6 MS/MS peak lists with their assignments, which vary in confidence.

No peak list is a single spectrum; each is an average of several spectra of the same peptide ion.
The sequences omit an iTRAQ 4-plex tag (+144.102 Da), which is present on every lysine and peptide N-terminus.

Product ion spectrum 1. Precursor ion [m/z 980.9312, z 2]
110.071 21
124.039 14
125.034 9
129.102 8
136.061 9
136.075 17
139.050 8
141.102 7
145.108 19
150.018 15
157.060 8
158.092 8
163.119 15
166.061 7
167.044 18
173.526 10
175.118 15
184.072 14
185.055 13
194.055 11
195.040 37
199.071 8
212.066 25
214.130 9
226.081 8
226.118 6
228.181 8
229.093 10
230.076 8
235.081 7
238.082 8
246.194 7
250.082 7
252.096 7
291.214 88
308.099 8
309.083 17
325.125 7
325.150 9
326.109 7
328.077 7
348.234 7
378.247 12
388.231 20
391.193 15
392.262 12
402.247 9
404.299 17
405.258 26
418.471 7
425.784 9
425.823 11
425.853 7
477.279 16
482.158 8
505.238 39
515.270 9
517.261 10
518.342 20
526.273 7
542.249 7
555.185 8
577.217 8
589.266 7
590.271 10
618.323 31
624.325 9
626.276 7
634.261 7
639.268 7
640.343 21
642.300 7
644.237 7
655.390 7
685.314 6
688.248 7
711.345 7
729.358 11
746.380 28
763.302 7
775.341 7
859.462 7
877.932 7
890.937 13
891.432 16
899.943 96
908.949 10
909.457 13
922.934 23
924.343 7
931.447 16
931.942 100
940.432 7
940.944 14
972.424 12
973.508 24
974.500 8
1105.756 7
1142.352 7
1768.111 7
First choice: S[+79.9663]TM[+15.9949]QGQDNIQINSER
Est. probability: 80%
Lower-ranked matches: ST[+79.9663]M[+15.9949]QGQDNIQINSER (prob. 15%)
These differ only in where the modification sits.
Matched peaks for the first candidate: 175.118 is y1, 391.193 is y3, 505.238 is y4, 618.323 is y5, 746.380 is y6, 859.462 is y7, 973.508 is y8, 688.248 is b4, 158.092 is y1-17, 729.358 is y6-17, 590.271 is b4-98, 775.341 is b6-98, 931.942 is precursor-98^2+, 972.424 is precursor-17^2+, 145.108 is intact tag, 974.500 is y8 isotope

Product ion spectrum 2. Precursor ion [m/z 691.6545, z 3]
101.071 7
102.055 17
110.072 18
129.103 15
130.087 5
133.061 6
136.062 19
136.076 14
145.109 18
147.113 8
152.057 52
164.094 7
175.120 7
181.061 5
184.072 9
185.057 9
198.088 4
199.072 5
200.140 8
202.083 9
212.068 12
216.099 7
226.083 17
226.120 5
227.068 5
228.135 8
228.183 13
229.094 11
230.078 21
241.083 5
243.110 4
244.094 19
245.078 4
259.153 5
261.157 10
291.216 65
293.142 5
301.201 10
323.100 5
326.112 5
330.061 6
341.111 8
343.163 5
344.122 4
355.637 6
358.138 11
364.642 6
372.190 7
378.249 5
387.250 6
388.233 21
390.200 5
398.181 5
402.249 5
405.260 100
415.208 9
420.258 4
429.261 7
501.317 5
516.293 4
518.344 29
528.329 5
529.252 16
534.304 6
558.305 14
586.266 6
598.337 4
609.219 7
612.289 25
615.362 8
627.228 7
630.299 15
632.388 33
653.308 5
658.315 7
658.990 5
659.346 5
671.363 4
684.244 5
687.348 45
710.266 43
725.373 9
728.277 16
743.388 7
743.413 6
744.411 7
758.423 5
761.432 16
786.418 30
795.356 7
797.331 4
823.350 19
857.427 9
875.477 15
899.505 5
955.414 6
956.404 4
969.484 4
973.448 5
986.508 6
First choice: SNS[+79.9663]NTINDQNENINK
Est. probability: 65%
Lower-ranked matches: S[+79.9663]NSNTINDQNENINK (prob. 35%)
These differ only in where the modification sits.
Matched peaks for the first candidate: 291.216 is y1, 405.260 is y2, 518.344 is y3, 632.388 is y4, 761.432 is y5, 875.477 is y6, 627.228 is b4, 728.277 is b5, 955.414 is b7, 387.250 is y2-18, 388.233 is y2-17, 501.317 is y3-17, 615.362 is y4-17, 744.411 is y5-17, 986.508 is y7-17, 415.208 is b3-98, 529.252 is b4-98, 609.219 is b4-18, 630.299 is b5-98, 710.266 is b5-18, 743.388 is b6-98, 823.350 is b6-18, 857.427 is b7-98, 343.163 is int(IND), 358.138 is int(NDQ), 101.071 is imm(Q), 102.055 is imm(E), 145.109 is intact tag, 956.404 is b7 isotope

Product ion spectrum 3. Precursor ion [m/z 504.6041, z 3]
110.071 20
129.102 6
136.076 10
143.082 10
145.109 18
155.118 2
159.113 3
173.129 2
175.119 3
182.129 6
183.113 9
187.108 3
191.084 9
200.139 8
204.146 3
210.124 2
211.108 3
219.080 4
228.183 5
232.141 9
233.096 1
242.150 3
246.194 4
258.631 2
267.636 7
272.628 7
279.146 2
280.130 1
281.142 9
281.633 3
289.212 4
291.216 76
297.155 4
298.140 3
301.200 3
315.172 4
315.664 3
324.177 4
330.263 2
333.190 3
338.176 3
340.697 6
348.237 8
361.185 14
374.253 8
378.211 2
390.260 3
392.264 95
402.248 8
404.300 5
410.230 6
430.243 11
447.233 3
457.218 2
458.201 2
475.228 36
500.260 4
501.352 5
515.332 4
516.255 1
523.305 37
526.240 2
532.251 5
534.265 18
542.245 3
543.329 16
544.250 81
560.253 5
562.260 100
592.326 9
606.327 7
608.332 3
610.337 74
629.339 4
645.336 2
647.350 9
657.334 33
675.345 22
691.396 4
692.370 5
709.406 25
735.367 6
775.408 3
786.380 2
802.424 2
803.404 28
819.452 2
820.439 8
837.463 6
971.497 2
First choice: SENSIQVSMTK
Est. probability: 99%
Lower-ranked matches: -
Elemental formula: C57[13C]6H110N16[15N]2O22S | Monoisotopic mass: 1510.7905 Da | Residues whose order the peaks leave open: none
Matched peaks: 291.216 is y1, 392.264 is y2, 523.305 is y3, 610.337 is y4, 709.406 is y5, 837.463 is y6, 232.141 is b1, 361.185 is b2, 475.228 is b3, 562.260 is b4, 675.345 is b5, 803.404 is b6, 374.253 is y2-18, 592.326 is y4-18, 297.155 is y4-17^2+, 691.396 is y5-18, 819.452 is y6-18, 820.439 is y6-17, 410.230 is y6-18^2+, 457.218 is b3-18, 458.201 is b3-17, 544.250 is b4-18, 657.334 is b5-18, 786.380 is b6-17, 971.497 is b8-18, 204.146 is a1, 333.190 is a2, 447.233 is a3, 534.265 is a4, 647.350 is a5, 775.408 is a6, 159.113 is int(VS-28), 187.108 is int(VS), 191.084 is int(SM-28), 219.080 is int(SM), 233.096 is int(MT), 242.150 is int(IQ), 315.172 is int(NSI), 145.109 is intact tag

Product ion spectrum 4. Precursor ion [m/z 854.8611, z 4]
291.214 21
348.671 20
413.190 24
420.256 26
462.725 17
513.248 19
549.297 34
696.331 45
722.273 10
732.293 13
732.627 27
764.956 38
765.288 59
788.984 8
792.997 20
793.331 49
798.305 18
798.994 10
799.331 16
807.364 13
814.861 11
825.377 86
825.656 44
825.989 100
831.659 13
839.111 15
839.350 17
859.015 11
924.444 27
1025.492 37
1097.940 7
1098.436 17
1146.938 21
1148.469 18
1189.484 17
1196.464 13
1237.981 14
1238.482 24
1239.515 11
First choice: NKNS[+79.9663]DKS[+79.9663]ET[+79.9663]NDEEEVTVEM[+15.9949]EEK
Est. probability: 90%
Lower-ranked matches: -
Elemental formula: C118[13C]12H217N32[15N]4O62P3S | Monoisotopic mass: 3415.4152 Da | Residues whose order the peaks leave open: N1-K2, N3-E14
Matched peaks: 291.214 is y1, 420.256 is y2, 549.297 is y3, 696.331 is y4, 348.671 is y4^2+, 825.377 is y5, 413.190 is y5^2+, 924.444 is y6, 462.725 is y6^2+, 1025.492 is y7, 513.248 is y7^2+, 722.273 is y20^4+, 1146.938 is b14^2+, 764.956 is b14^3+, 1196.464 is b15^2+, 831.659 is b16^3+, 807.364 is y5-18, 1097.940 is b14-98^2+, 1237.981 is b16-18^2+, 1238.482 is b16-17^2+, 765.288 is b14^3+ isotope, 1098.436 is b14-98^2+ isotope

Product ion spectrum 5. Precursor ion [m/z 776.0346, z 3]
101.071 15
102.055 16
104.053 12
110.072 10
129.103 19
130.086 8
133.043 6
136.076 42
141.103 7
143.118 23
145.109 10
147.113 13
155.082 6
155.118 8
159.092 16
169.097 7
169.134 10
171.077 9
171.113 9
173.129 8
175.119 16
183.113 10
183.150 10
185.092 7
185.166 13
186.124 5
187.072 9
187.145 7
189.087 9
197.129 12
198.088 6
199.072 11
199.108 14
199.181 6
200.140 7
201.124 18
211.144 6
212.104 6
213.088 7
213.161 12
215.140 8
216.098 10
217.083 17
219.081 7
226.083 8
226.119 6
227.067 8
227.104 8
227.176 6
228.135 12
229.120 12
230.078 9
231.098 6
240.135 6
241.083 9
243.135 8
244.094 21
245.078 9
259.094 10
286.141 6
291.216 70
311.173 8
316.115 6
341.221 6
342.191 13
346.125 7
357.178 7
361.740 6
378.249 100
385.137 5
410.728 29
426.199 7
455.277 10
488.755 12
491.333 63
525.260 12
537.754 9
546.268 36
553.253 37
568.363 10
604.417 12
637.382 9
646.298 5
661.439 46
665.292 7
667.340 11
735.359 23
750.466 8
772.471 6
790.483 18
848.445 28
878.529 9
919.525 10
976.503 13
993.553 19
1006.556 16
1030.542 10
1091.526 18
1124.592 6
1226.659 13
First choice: S[+79.9663]QLLS[+79.9663]IQDMSEEGLLSK
Est. probability: 99%
Lower-ranked matches: -
Elemental formula: C87[13C]6H162N22[15N]2O38P2S | Monoisotopic mass: 2325.0820 Da | Residues whose order the peaks leave open: S1-L3, L4-M9
Matched peaks: 291.216 is y1, 378.249 is y2, 491.333 is y3, 604.417 is y4, 661.439 is y5, 790.483 is y6, 919.525 is y7, 1006.556 is y8, 553.253 is b3, 772.471 is y6-18, 342.191 is b2-98, 455.277 is b3-98, 568.363 is b4-98, 735.359 is b5-98, 848.445 is b6-98, 976.503 is b7-98, 1091.526 is b8-98, 525.260 is a3, 316.115 is int(EEG), 346.125 is int(SEE), 357.178 is int(IQD), 101.071 is imm(Q), 102.055 is imm(E), 104.053 is imm(M), 145.109 is intact tag

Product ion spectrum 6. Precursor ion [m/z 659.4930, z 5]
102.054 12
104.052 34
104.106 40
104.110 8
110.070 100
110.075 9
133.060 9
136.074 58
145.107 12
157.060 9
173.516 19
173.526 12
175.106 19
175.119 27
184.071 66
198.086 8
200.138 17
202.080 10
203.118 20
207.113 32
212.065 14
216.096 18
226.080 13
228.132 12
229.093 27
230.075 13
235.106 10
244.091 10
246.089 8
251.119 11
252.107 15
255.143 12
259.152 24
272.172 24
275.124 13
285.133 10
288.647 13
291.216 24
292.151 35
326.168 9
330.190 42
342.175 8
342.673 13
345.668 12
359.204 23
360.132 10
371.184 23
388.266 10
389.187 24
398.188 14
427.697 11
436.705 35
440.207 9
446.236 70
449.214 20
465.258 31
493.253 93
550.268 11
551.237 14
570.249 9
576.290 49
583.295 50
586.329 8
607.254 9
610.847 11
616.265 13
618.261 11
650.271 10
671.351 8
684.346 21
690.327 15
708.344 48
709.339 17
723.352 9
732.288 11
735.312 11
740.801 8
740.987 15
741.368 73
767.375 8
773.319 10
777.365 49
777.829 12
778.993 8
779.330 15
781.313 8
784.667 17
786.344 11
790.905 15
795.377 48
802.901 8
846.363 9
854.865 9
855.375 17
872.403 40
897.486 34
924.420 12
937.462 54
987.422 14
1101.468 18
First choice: NAYTNSFMNNFHHNLNENDMGTHSSPR
Est. probability: 99%
Lower-ranked matches: -
Elemental formula: C135[13C]3H201N44[15N]O46S2 | Monoisotopic mass: 3292.4285 Da | Residues whose order the peaks leave open: T4-N5, N9-H12, N14-E17
Matched peaks: 175.119 is y1, 272.172 is y2, 359.204 is y3, 446.236 is y4, 583.295 is y5, 292.151 is y5^2+, 684.346 is y6, 342.673 is y6^2+, 741.368 is y7, 371.184 is y7^2+, 872.403 is y8, 436.705 is y8^2+, 987.422 is y9, 1101.468 is y10, 551.237 is y10^2+, 786.344 is y14^2+, 854.865 is y15^2+, 570.249 is y15^3+, 740.987 is y19^3+, 784.667 is y20^3+, 259.152 is b1, 330.190 is b2, 493.253 is b3, 708.344 is b5, 795.377 is b6, 255.143 is y2-17, 342.175 is y3-17, 723.352 is y7-18, 855.375 is y8-17, 427.697 is y8-18^2+, 607.254 is y11-17^2+, 777.829 is y14-17^2+, 846.363 is y15-17^2+, 576.290 is b4-18, 690.327 is b5-18, 777.365 is b6-18, 924.420 is b7-18, 465.258 is a3, 767.375 is a6, 184.071 is int(NS-18), 198.086 is int(TN-18), 200.138 is int(NL-28), 202.080 is int(NS), 207.113 is int(AY-28), 216.096 is int(TN), 226.080 is int(NE-18), 228.132 is int(NL), 229.093 is int(NN), 230.075 is int(ND), 235.106 is int(AY), 244.091 is int(NE), 246.089 is int(MN), 252.107 is int(HN), 275.124 is int(HH), 285.133 is int(FH), 360.132 is int(MNN), 102.054 is imm(E), 104.052 is imm(M), 110.070 is imm(H), 136.074 is imm(Y), 145.107 is intact tag, 709.339 is b5 isotope

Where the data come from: The sample under study is from Plasmodium falciparum. Fragmentation type: HCD.